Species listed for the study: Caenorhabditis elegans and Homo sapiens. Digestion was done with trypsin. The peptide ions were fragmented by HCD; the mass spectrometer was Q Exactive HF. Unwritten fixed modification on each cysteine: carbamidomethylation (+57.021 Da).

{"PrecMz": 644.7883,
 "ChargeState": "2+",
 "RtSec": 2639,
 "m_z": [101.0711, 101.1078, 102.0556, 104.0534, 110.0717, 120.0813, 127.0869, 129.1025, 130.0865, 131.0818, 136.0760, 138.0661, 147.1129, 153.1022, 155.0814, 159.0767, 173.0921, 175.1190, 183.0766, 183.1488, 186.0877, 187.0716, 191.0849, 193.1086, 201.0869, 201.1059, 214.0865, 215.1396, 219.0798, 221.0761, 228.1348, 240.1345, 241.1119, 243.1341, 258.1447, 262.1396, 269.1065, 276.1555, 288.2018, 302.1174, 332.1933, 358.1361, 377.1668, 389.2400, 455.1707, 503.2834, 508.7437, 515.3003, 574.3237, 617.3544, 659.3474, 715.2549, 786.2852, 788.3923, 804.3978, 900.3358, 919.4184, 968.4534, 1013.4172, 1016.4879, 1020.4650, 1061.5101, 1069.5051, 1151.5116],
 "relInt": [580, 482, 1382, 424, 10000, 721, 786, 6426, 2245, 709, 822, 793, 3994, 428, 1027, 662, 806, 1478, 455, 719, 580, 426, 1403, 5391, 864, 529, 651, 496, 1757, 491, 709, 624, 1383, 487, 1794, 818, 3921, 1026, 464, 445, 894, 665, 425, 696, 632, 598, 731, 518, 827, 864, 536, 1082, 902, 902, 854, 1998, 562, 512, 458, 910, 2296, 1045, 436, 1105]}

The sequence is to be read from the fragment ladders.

The precursor has m/z 644.7883 and charge 2+, which gives a neutral mass of 1287.562 Da.

y ladder as read from the C-terminus, with water plus a proton (19.018) as the base:
y1 147.1129: +128.0951 = K
y2 276.1555: +129.0426 = E
y3 389.2400: +113.0845 = L/I
y4 503.2834: +114.0434 = N
y5 574.3237: +71.0403 = A
y(n) 1020.4650: +446.1413 = an unread stretch
y(n) 1151.5116: +131.0466 = M
Difference between MH+ and the last y ion: 137.06 = H

The b ladder begins at 1.007 (a proton) and is read from the N-terminus:
b2 269.1065: +268.0992 = a gap that fits H + M (order open)
b(n) 455.1707: +186.0642 = a gap that fits W, or A + D, or E + G (order open)
b(n) 715.2549: +260.0842 = a gap that fits E + M (order open)
b(n) 786.2852: +71.0303 = A
b(n) 900.3358: +114.0506 = N
b(n) 1013.4172: +113.0814 = L/I
From the final b ion to the whole peptide (MH+ minus water): 257.14 = a gap that fits E + K, or R + T (order open)

From these steps alone: HM<gap 186.0642><gap 260.0842>ANLEK. Leu and Ile weigh the same, so both are written L.

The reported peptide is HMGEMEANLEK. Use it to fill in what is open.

186.0642 Da is GE, whose residues add up to 186.064.
260.0842 Da is ME, whose residues add up to 260.083.
The whole peptide comes to 1287.559 Da, against 1287.562 measured.

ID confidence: 0.99
Peak assignments:
- y1 +K, 147.11
- y2 +E, 276.16
- y3 +L, 389.24
- y4 +N, 503.28
- y5 +A, 574.32
- y9, 1020.47
- y10 +M, 1151.51
- b2 +HM, 269.11
- b4 +GE, 455.17
- b6 +ME, 715.25
- b7 +A, 786.29
- b8 +N, 900.34
- b9 +L, 1013.42
- y1-H2O, 129.10
- y1-NH3, 130.09
- y2-H2O, 258.14
- a2, 241.11
- int(GE-CO), 159.08
- int(EA-CO), 173.09
- int(EA-H2O), 183.08
- int(AN), 186.09
- int(GE), 187.07
- int(EA), 201.09
- int(LE-CO), 215.14
- int(NL), 228.13
- int(LE), 243.13
- immonium K, 101.11
- immonium E, 102.06
- immonium M, 104.05
- immonium H, 110.07